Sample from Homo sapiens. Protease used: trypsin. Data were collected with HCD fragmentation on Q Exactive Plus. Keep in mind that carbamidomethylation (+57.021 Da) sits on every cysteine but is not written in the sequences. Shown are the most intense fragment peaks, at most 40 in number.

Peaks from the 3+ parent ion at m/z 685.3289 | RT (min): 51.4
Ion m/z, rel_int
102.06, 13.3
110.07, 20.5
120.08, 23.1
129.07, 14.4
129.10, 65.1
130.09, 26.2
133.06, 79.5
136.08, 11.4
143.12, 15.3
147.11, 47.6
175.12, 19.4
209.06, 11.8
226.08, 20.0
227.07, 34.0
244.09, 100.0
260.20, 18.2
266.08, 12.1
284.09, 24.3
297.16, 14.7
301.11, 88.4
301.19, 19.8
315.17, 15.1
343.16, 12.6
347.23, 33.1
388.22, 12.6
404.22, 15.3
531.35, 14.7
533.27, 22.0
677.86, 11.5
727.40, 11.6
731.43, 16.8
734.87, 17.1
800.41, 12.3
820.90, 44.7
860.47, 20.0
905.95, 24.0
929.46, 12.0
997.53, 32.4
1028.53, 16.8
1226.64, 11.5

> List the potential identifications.
DQGLGDNGATQHEAEALSLK (firm)

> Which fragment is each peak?
102.06 [Imm-E], 110.07 [Imm-H], 129.07 [int GA], 129.10 [y1-H2O], 130.09 [y1-NH3], 147.11 [y1], 226.08 [b2-H2O], 227.07 [b2-NH3], 244.09 [b2], 260.20 [y2], 284.09 [b3-NH3], 301.11 [b3], 343.16 [int GLGD], 347.23 [y3], 531.35 [y5], 731.43 [y7], 734.87 [y14++], 820.90 [y16++], 860.47 [y8], 905.95 [y18++], 997.53 [y9], 1226.64 [y11]

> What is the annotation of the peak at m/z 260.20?
m/z 260.20 represents y2, namely the last 2 residues (LK), charge 1+.